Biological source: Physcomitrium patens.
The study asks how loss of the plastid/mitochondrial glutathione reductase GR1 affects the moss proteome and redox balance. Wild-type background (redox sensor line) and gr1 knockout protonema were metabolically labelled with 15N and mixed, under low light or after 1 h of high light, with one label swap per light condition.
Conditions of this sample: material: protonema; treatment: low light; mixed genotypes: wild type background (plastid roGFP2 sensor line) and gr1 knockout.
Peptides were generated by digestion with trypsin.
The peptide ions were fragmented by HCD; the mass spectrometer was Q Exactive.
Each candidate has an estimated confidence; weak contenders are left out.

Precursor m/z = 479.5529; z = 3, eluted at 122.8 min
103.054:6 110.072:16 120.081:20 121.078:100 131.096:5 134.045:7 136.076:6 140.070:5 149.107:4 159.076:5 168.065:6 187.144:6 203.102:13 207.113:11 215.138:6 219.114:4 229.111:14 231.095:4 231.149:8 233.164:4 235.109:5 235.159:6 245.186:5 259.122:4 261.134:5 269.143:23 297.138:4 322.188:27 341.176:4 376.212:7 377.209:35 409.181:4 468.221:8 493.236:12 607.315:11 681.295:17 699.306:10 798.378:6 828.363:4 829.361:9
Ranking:
1. TEDGVHVFDDFR - 99%
Modifications: none
Calculated monoisotopic mass: 1435.6368 Da
Mass error: +0.0 ppm
Explained intensity: 28%
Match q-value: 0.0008
Protein match: dolichyl-diphosphooligosaccharide--protein glycotransferase (LOC112289583, A9U0P1)
Residues: 554-565
Taxon: Physcomitrium patens
Neutral mass: 1435.637 Da
Peak assignments:
| m/z | ion |
|---|---|
| 110.07 | imm H |
| 120.08 | imm F |
| 203.10 | a2 |
| 219.11 | y3(2+) |
| 231.10 | b2 |
| 322.19 | y2 |
| 409.18 | int(DGVH) |
| 468.22 | y7(2+) |
| 681.30 | y5-H2O |
| 699.31 | y5 |
| 798.38 | y6 |